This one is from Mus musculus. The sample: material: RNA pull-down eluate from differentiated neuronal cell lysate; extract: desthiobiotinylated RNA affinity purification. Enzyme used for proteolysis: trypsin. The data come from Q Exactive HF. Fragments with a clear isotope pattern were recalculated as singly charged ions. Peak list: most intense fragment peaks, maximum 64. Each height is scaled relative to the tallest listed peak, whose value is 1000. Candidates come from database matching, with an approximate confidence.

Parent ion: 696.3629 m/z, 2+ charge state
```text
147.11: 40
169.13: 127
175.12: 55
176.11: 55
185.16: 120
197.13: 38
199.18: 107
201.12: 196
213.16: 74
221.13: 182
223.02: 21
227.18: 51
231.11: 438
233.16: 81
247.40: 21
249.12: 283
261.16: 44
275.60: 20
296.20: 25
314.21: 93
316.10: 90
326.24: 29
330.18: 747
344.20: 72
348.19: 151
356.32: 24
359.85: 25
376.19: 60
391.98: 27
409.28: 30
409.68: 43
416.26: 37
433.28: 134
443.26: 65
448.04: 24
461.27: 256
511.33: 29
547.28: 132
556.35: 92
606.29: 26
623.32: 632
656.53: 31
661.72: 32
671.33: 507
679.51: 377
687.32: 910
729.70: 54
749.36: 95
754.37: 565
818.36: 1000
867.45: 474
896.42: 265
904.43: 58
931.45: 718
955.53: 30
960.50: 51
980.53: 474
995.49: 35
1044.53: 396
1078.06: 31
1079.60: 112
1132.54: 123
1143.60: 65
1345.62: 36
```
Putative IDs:
  FTVLLM[Oxidation]PNGPMR [70%]
  FTVLLMPNGPM[Oxidation]R [30%]
The peaks do not settle the modification site.
Protein match: Proliferation-associated protein 2G4 (Pa2g4, P50580); Position in protein: 321-332; Measured neutral mass: 1390.711 Da
Peaks accounted for (top candidate): 175.12 (y1); 185.16 (int. VL-CO); 199.18 (int. LL-CO); 201.12 (int. TV); 213.16 (int. VL); 221.13 (a2); 227.18 (int. LL); 231.11 (b2-H2O); 249.12 (b2); 296.20 (int. TVL-H2O); 314.21 (int. TVL); 326.24 (int. VLL); 330.18 (b3-H2O); 348.19 (b3); 409.68 (y7++); 433.28 (a4); 443.26 (b4-H2O); 461.27 (b4); 556.35 (b5-H2O); 671.33 (y6); 754.37 (y7-CH4SO); 818.36 (y7); 867.45 (y8-CH4SO); 931.45 (y8); 980.53 (y9-CH4SO); 1044.53 (y9); 1079.60 (y10-CH4SO); 1143.60 (y10)